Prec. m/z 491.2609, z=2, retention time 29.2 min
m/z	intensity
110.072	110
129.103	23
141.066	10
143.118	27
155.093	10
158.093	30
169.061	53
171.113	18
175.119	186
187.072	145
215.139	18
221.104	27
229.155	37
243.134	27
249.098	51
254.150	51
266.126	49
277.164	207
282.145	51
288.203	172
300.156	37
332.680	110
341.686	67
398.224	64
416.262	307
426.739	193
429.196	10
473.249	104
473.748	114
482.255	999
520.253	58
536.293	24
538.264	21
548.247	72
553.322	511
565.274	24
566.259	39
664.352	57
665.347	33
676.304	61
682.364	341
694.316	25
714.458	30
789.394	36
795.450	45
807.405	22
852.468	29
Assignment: EGLEHQLR
How sure: very strong, 99%
Molecular formula: C41H68N14O14
Monoisotopic mass: 980.5039 Da
Bonds covered: 7 of 7
Protein match: Aurora kinase C (AURKC, Q9UQB9)
Location: 82-89
Protein's organism: Homo sapiens
Observed mass: 980.507 Da
Order taken from the database: none
Identified fragments: y1 +R = 175.119; y2 +L = 288.203; y3 +Q = 416.262; y4 +H = 553.322; y4++ = 277.164; y5 +E = 682.364; y5++ = 341.686; y6 +L = 795.450; y6++ = 398.224; y7 +G = 852.468; y7++ = 426.739; b2 +EG = 187.072; b3 +L = 300.156; b4 +E = 429.196; b5 +H = 566.259; b6 +Q = 694.316; b7 +L = 807.405; y1-NH3 = 158.093; y4-NH3 = 536.293; y5-H2O = 664.352; y5-H2O++ = 332.680; b2-H2O = 169.061; b3-H2O = 282.145; b5-H2O = 548.247; b6-H2O = 676.304; b7-H2O = 789.394; a5 = 538.264; parent-H2O++ = 482.255; internal GL-CO = 143.118; internal GL = 171.113; internal LE-CO = 215.139; internal LE = 243.134; internal HQ = 266.126; H immonium = 110.072

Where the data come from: The sample derives from Homo sapiens. Digested with trypsin. Fragmented using HCD.